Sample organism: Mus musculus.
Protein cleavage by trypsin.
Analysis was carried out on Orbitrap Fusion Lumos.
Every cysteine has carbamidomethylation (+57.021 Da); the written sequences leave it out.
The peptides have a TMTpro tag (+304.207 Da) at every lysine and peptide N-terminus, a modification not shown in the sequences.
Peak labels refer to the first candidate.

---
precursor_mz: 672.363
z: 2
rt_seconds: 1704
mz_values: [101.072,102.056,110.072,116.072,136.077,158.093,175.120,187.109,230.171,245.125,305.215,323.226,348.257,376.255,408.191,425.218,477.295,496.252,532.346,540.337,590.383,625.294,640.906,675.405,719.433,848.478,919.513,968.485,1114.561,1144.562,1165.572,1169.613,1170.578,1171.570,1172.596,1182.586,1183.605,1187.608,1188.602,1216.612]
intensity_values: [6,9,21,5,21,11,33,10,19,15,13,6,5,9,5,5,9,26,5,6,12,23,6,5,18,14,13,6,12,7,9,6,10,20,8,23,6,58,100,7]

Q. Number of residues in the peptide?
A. Peptide length = 9 residues.

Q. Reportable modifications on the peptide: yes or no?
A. Negative.

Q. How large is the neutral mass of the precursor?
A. M = (m/z − 1.00728) × 2 = 1342.711 Da.

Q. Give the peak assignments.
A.
y1 +R 175.12
y3 +YS 425.22
y4 +A 496.25
y5 +E 625.29
y8 +TIE 968.49
b1 +A 376.26
b2 +T 477.30
b3 +I 590.38
b4 +E 719.43
b5 +E 848.48
b6 +A 919.51
b8 +YS 1169.61
y1-NH3 158.09
y2-NH3 245.13
y3-NH3 408.19
a1 348.26
immonium E 102.06
immonium Y 136.08
intact tag 305.22

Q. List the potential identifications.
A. ATIEEAYSR
Estimated confidence: 99%

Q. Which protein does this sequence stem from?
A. F-BAR domain only protein 2 (Fcho2, Q3UQN2), residues 43 to 51.